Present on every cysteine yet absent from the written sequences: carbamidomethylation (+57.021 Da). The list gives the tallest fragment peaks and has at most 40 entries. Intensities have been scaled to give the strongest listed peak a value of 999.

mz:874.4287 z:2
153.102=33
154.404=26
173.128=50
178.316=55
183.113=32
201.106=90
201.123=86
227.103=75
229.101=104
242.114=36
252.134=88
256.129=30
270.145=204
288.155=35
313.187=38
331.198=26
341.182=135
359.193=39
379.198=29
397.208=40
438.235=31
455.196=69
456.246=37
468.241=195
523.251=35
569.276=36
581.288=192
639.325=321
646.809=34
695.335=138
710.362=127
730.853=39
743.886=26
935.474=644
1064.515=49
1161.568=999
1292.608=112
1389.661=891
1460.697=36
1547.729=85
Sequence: VTSAPMPEPQAPGRYF
Probability: 0.99
Modifications: none
Calculated monoisotopic mass: 1746.8399 Da
Precursor error: +1.7 ppm
Cleavages seen: 9 of 15
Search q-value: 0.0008
Precursor neutral mass: 1746.843 Da
Order not shown by the fragments: V1-T2, P9-Q10, P12-F16
Fragment ions:
173.128  a2
183.113  b2-H2O
201.106  PM-CO internal
201.123  b2
227.103  PE internal
229.101  PM internal
256.129  SAP internal
270.145  b3-H2O
288.155  b3
331.198  a4
341.182  b4-H2O
359.193  b4
438.235  b5-H2O
455.196  PMPE internal
456.246  b5
468.241  y8²⁺
523.251  PEPQA internal
569.276  b6-H2O
581.288  y10²⁺
639.325  y5
646.809  y11²⁺
695.335  y12²⁺
710.362  y6
730.853  y13²⁺
935.474  y8
1064.515  y9
1161.568  y10
1292.608  y11
1389.661  y12
1460.697  y13
1547.729  y14

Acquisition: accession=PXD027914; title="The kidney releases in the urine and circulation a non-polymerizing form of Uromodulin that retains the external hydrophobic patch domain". The sample derives from Homo sapiens. Sample conditions: method: Orbitrap Fusion Lumos, chymotrypsin digest, EThcD. Proteins were subjected to digestion with chymotrypsin. How were the ions fragmented? By HCD.